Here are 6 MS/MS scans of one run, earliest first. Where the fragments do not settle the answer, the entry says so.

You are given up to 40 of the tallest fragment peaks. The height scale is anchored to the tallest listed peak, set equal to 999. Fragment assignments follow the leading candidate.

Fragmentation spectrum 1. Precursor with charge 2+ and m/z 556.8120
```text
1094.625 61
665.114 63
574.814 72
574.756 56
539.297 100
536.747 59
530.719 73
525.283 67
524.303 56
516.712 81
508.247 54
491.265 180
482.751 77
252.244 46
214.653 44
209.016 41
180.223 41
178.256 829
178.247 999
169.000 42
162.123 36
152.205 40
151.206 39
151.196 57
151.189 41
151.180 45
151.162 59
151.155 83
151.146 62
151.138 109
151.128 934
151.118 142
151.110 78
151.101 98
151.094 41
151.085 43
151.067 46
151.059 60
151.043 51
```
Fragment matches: no ion series assigned
Putative peptide: none found

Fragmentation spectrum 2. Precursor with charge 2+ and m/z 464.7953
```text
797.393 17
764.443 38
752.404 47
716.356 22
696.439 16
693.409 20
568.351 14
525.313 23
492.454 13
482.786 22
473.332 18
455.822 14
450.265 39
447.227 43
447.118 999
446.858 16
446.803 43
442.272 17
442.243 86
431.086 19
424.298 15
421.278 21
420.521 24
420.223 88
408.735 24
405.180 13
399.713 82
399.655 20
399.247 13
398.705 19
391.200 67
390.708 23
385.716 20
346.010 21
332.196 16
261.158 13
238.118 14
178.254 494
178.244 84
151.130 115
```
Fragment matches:
mz,ion
424.298,b4
568.351,b6
696.439,b7
399.247,b8²⁺
Putative peptide: VVKPGSKTL
Confidence: very weak
Alternatives: -

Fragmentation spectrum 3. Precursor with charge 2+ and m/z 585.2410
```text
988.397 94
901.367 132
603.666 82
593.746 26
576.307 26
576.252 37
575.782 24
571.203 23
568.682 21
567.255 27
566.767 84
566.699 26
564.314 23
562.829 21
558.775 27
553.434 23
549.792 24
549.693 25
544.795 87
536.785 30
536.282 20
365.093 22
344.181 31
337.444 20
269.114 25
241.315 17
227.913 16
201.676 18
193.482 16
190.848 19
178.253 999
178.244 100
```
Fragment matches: no ion series assigned
Putative peptide: unknown

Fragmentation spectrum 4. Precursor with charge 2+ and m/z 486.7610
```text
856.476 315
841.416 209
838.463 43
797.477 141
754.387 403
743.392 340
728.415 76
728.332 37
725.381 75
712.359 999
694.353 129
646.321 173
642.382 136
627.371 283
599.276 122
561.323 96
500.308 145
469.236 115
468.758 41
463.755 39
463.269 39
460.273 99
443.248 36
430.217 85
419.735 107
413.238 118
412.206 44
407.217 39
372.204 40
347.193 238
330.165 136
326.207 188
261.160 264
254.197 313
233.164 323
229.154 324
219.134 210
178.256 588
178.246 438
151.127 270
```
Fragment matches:
mz,ion
219.134,y2
347.193,y4
599.276,y6
712.359,y7
261.160,b2
754.387,b7
841.416,b8
694.353,y7-H2O
412.206,b8-H2O²⁺
233.164,a2
Putative peptide: FLLDHGASL
Confidence: strong
Alternatives: -
Taxon: Homo sapiens
Likely interfering peptide: VLAETLTQV [z=2] - b4 413.238, y4 460.273, y5 561.323, b6 627.371, b7 728.415, b8 856.476

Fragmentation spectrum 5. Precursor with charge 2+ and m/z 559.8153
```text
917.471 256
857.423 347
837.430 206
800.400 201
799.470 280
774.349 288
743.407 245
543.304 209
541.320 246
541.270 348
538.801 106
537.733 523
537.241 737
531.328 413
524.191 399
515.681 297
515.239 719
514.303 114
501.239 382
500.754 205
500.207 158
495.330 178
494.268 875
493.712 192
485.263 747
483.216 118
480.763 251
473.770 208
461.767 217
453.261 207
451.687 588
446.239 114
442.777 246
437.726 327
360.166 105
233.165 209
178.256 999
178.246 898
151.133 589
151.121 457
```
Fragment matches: no ion series assigned
Putative peptide: unidentified

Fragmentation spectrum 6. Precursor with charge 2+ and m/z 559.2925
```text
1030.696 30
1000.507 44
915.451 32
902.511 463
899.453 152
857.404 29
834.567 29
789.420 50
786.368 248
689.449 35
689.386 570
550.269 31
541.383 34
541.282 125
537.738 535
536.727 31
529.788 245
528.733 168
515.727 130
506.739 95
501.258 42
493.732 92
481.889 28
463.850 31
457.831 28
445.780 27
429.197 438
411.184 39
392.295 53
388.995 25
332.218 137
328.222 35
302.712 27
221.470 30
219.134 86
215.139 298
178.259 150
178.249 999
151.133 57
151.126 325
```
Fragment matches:
mz,ion
219.134,y2
332.218,y3
689.386,y6
429.197,b4
786.368,b7
899.453,b8
1000.507,b9
915.451,y8-H2O
411.184,b4-H2O
Putative peptide: ALDEPPYLTV
Confidence: strong
Alternatives: -
Taxon: Homo sapiens

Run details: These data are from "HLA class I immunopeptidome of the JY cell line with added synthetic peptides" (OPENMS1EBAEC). The sample was prepared from Homo sapiens. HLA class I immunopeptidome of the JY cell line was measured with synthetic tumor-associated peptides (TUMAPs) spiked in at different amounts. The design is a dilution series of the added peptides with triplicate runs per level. Peptides analyzed as is, no protease digest. Tandem mass spectra were obtained by CID.